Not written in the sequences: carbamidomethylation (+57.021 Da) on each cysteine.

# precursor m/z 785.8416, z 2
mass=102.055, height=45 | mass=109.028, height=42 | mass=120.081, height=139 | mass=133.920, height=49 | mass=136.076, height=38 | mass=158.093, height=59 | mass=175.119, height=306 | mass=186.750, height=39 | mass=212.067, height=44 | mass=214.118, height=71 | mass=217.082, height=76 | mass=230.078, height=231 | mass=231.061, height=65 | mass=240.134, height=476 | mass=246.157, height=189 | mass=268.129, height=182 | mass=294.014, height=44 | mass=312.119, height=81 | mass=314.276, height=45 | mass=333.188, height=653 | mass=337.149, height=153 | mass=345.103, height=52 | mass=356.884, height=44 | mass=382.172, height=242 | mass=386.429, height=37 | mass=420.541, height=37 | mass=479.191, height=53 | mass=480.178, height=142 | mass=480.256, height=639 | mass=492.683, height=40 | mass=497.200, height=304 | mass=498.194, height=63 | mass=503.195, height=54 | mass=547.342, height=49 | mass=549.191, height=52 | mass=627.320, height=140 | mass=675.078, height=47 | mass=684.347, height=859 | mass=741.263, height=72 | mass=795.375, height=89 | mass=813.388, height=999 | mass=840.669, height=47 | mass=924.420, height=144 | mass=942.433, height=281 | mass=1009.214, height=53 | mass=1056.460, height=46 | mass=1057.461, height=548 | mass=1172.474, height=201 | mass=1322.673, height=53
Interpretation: QGVNDN[+0.9840]EEGFFSAR
Reliability: 99%
Calculated mass: 1569.6696 Da; Mass error: -0.6 ppm; Share of listed intensity explained: 77%; Protein match: Fibrinogen beta chain (FGB, P02675); Taxon: Homo sapiens; Precursor neutral mass: 1569.669 Da
Assigned peaks: 102.055: immonium E, 120.081: immonium F, 158.093: a2, 175.119: y1, 214.118: VN internal, 230.078: ND internal, 231.061: DN[+0.9840] internal, 246.157: y2, 268.129: b3-NH3, 333.188: y3, 345.103: NDN[+0.9840] internal, 382.172: b4-NH3, 480.256: y4, 497.200: b5-NH3, 627.320: y5, 684.347: y6, 741.263: b7-NH3, 795.375: y7-H2O, 813.388: y7, 924.420: y8-H2O, 942.433: y8, 1057.461: y9, 1172.474: y10

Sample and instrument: The sample under study is from Homo sapiens. The fragmentation method was HCD.